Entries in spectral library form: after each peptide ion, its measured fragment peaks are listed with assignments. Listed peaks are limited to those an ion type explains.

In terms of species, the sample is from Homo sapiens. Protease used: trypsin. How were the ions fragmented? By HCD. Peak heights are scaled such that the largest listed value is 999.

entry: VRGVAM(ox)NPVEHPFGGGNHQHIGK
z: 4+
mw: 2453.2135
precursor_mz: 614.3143
110.072 (999) immonium H
744.385 (768) b7
624.818 (579) y12++
229.119 (528) internal-VE
204.135 (507) y2
129.103 (410) y1-H2O
680.386 (385) b7-CH4SO
1248.628 (347) y12
483.306 (304) b5
630.341 (295) b6
454.279 (233) y4
855.930 (231) y16++
1069.549 (230) b10
317.219 (216) y3
147.114 (214) y1
267.110 (210) internal-EH
249.099 (206) internal-EH-H2O
1005.554 (198) b10-CH4SO
1004.506 (186) y10
598.565 (180) p-CH4SO++++ iso1
186.124 (170) y2-H2O
372.696 (168) b7++
130.087 (156) y1-NH3
201.124 (155) internal-VE-CO
757.871 (146) y14++
616.306 (138) y12-NH3++
598.314 (135) p-CH4SO++++
610.308 (133) p-NH3++++ iso1
101.072 (132) immonium Q
693.348 (132) y13++
421.222 (129) b8++
576.290 (127) y11++
1151.577 (123) y11
235.120 (119) internal-HP
610.060 (119) p-NH3++++
474.244 (112) y9++
1206.610 (108) b11
868.425 (104) b17++
748.864 (103) y14-H2O++
1142.610 (93) b11-CH4SO
Reliability: 99%

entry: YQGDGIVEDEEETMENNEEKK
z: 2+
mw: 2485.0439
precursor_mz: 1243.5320
1754.708 (999) y14 iso1
1852.779 (893) y15
1753.708 (768) y14
1624.665 (661) y13
1122.508 (550) y9
1021.462 (416) y8
761.375 (410) y6
1097.972 (395) y19++
1509.650 (378) y12
1234.511 (326) p-H2O++
890.413 (320) y7
1380.577 (316) y11
292.127 (271) b2
1252.553 (263) y10 iso1
634.280 (263) b6
2195.906 (252) y19 iso1
1011.938 (240) y17++
464.176 (220) b4
733.344 (207) b7
647.331 (199) y5
1835.739 (197) y15-NH3
1251.541 (195) y10
1736.688 (195) y14-NH3
343.160 (192) internal-GDGI
1735.695 (116) y14-H2O
275.207 (116) y2
2194.892 (115) y19
705.354 (109) a7
1607.647 (103) y13-NH3
1491.604 (99) y12-H2O
983.424 (98) y16++
977.422 (97) b9
1089.471 (82) y19-NH3++
2022.877 (81) y17
1003.424 (79) y17-NH3++
1088.944 (68) y19-H2O++
926.886 (62) y15++
301.113 (59) internal-QGD
Reliability: 99%